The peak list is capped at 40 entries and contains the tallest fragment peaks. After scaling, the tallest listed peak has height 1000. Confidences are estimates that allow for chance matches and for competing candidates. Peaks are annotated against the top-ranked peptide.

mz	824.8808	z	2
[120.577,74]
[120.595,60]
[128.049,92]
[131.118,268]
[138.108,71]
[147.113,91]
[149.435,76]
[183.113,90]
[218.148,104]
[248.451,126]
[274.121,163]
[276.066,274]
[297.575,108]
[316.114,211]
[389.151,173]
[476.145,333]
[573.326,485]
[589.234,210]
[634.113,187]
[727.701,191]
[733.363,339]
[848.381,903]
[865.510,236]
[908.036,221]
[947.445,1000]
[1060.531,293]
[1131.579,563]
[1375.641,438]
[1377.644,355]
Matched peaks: 147.113 [y1], 573.326 [y5], 733.363 [y6], 848.381 [y7], 947.445 [y8], 1060.531 [y9], 1131.579 [y10], 1375.641 [y12], 274.121 [b2], 389.151 [b3], 589.234 [b5], 276.066 [int. C[Carbamidomethyl]D], 316.114 [int. DEA], 476.145 [int. C[Carbamidomethyl]DEA]
Candidates:
1. LC[Carbamidomethyl]DEALVDC[Carbamidomethyl]PTVEK, probability 0.99
Modifications: carbamidomethylation on C2 and carbamidomethylation on C9 | Molecular formula: C68H113N17O26S2 | Calculated monoisotopic mass: 1647.7484 Da | Precursor error: -0.8 ppm | Bonds covered: 9 of 13 | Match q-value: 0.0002 | Source protein: Acetyl-coenzyme A synthetase 2 (ACS2, Q8NJN3) | Residues: 217-230 | Taxon: Candida albicans | Measured neutral mass: 1647.747 Da

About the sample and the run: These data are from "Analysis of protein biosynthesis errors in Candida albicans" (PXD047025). Species sampled: Candida albicans. The study develops mass spectrometry and bioinformatics pipelines to detect low-level amino acid misincorporation across the Candida albicans proteome. It compares a wild-type strain with an engineered strain that misincorporates leucine at high levels at CUG codons. Each lysate was split into 8 gel fractions, and the fractions were reinjected using exclusion lists. The sample: strain: T0; genotype: wild type; material: cells; medium: YPD; time: exponential phase (OD 1.0-1.5). Enzyme: trypsin. Data acquired on Q Exactive.